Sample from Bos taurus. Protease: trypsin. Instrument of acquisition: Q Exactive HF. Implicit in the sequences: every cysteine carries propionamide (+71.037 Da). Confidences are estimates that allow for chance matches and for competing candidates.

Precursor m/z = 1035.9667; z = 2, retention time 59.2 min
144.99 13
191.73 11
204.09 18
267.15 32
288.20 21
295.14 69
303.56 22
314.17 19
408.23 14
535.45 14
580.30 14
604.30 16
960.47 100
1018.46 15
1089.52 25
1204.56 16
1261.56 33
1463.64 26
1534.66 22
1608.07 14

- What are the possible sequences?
  FFLEASDGDEPGTTNSDLR
Match probability: 99%

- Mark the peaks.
  288.20 -> y2 +LR | 604.30 -> y5 +NSD | 960.47 -> y9 | 1089.52 -> y10 +E | 1204.56 -> y11 +D | 1261.56 -> y12 +G | 1463.64 -> y14 +SD | 1534.66 -> y15 +A | 295.14 -> b2 +FF | 408.23 -> b3 +L | 267.15 -> a2 | 314.17 -> LEA internal

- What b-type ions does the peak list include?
  b2 and b3.

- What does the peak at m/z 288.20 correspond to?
  The ion y2 accounts for m/z 288.20: the last 2 residues (LR), charge 1+.